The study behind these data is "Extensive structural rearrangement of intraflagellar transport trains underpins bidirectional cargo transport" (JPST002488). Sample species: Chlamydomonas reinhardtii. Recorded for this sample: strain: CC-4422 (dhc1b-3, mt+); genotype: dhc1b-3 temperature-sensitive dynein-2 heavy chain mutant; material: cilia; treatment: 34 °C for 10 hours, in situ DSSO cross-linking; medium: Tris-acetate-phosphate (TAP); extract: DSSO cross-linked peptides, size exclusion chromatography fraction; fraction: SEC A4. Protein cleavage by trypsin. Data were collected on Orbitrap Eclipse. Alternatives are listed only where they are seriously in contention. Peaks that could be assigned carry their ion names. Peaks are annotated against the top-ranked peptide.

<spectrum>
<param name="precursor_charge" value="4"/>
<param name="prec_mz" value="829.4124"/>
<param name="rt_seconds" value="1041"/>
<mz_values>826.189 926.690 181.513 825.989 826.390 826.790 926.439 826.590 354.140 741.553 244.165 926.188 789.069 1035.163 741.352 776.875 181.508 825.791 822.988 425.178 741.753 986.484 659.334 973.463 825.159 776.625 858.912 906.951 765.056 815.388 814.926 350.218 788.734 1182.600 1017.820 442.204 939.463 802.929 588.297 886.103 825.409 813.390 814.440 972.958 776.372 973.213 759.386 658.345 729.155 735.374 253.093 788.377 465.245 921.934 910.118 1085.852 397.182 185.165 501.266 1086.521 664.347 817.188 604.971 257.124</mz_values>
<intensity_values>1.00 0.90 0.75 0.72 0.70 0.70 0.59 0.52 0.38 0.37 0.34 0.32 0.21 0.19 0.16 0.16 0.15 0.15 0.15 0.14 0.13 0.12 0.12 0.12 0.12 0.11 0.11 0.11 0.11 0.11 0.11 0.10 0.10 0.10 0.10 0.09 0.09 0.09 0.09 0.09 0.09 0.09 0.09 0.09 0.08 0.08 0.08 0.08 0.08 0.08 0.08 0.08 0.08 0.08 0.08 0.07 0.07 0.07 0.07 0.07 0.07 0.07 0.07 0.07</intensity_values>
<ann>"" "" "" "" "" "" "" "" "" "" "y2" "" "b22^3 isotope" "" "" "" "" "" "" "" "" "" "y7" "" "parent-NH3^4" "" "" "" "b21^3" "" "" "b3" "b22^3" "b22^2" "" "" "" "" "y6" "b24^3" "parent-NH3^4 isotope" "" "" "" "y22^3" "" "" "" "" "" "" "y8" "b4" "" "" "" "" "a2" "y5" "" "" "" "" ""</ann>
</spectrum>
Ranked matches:
1. VLHDPLLAEHYVGLHHSAMTAAYEASAADPK | 0.90
PTMs: none; Theoretical neutral mass: 3313.6190 Da; Error: +0.5 ppm; Matched intensity: 15%; Bond coverage: 10 of 30; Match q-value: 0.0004; Protein: Protein kinase domain-containing protein (CHLRE_01g046052v5, A0A2K3E7Q9); Measured neutral mass: 3313.620 Da; Residues whose order the peaks leave open: V1-H3, P5-E9, H10-A21, A27-D29, P30-K31